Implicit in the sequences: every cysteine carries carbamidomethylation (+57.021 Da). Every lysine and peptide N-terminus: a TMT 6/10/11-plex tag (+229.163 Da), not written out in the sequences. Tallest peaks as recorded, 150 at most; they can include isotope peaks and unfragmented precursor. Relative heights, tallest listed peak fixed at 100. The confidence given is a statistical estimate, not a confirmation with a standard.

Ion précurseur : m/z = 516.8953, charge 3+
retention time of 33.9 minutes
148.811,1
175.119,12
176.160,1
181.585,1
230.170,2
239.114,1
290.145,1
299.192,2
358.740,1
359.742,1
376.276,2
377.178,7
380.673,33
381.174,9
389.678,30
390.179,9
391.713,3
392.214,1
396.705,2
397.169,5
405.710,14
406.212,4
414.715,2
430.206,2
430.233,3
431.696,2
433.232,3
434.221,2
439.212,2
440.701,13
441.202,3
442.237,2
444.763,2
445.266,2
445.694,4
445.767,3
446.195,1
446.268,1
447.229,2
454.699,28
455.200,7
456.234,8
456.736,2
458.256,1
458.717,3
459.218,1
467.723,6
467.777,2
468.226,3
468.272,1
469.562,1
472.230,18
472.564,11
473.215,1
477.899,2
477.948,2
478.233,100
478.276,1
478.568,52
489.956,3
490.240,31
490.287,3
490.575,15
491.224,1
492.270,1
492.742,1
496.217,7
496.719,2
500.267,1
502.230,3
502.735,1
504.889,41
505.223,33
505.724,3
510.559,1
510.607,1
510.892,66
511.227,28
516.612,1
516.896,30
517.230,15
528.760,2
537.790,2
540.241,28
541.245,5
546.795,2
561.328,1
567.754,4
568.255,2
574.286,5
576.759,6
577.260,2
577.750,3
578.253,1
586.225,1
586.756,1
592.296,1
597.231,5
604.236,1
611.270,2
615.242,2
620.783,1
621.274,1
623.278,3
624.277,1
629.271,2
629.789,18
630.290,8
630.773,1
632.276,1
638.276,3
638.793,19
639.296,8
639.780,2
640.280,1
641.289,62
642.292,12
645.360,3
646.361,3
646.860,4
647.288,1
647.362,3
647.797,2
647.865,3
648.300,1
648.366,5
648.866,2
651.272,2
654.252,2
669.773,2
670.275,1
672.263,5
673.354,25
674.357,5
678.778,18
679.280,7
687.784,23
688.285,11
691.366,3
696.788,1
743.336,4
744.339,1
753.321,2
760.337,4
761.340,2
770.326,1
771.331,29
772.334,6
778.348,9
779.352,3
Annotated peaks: 175.12 y1 +R; 290.15 y2 +D; 377.18 y3 +S; 540.24 y4 +Y; 641.29 y5 +T; 778.35 y6 +H; 389.68 y6^2; 439.21 y7^2 +V; 467.72 y8^2 +G; 576.76 y10^2 +MS; 397.17 b1 +S(ph); 615.24 b3 +MS; 672.26 b4 +G; 771.33 b5 +V; 454.70 b6^2 +H; 586.76 b8^2 +TY; 687.78 b10^2 +SD; 623.28 y5-H2O; 760.34 y6-H2O; 380.67 y6-H2O^2; 430.21 y7-H2O^2; 458.72 y8-H2O^2; 502.23 y9-H2O^2; 567.75 y10-H2O^2; 430.23 b2-H3PO4; 597.23 b3-H2O; 574.29 b4-H3PO4; 654.25 b4-H2O; 673.35 b5-H3PO4; 753.32 b5-H2O; 405.71 b6-H3PO4^2; 445.69 b6-H2O^2; 456.23 b7-H3PO4^2; 496.22 b7-H2O^2; 577.75 b8-H2O^2; 638.79 b10-H3PO4^2; 678.78 b10-H2O^2; 743.34 a5; 510.89 parent-H2O^3; 516.90 parent^3; 239.11 int. HT; 230.17 whole tag; 381.17 y6-H2O^2 isotope; 390.18 y6^2 isotope; 406.21 b6-H3PO4^2 isotope; 446.20 b6-H2O^2 isotope; 455.20 b6^2 isotope; 456.74 b7-H3PO4^2 isotope; 459.22 y8-H2O^2 isotope; 468.23 y8^2 isotope; 496.72 b7-H2O^2 isotope; 502.74 y9-H2O^2 isotope; 511.23 parent-H2O^3 isotope; 517.23 parent^3 isotope; 541.25 y4 isotope; 568.26 y10-H2O^2 isotope; 577.26 y10^2 isotope; 578.25 b8-H2O^2 isotope; 624.28 y5-H2O isotope; 639.30 b10-H3PO4^2 isotope; 642.29 y5 isotope; 674.36 b5-H3PO4 isotope; 679.28 b10-H2O^2 isotope; 688.29 b10^2 isotope; 744.34 a5 isotope; 761.34 y6-H2O isotope; 772.33 b5 isotope; 779.35 y6 isotope
Peptide matches:
- S(ph)MSGVHTYSDR	very high, 99%
Elemental formula: C58[13C]4H99N17[15N]O24PS
Calculated mass: 1547.6642 Da
Mass error: -0.1 ppm
Matched intensity: 59%
Cleavages seen: 9 of 10
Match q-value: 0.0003
Organism: Plasmodium falciparum
Neutral mass: 1547.664 Da
Order not shown by the fragments: M2-S3

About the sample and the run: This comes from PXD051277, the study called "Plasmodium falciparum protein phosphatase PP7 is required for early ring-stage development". The sample was sourced from Plasmodium falciparum 3D7. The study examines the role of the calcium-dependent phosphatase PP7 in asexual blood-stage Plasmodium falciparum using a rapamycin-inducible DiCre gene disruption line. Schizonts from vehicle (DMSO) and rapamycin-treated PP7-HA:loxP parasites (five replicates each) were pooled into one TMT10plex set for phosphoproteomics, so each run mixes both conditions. Sample details: strain: 3D7 DiCre PP7-HA:loxP; material: schizonts (saponin-lysed parasite pellet); medium: RPMI 1640 with Albumax II in human erythrocytes; extract: SMOAC phosphopeptide enrichment, basic reversed-phase fractionation; tmt channels: vehicle (DMSO) vs rapamycin-induced PP7 disruption, 5 each; fraction: fraction 4. Proteolysis: trypsin. Note that the data were acquired on Orbitrap Eclipse with CID fragmentation.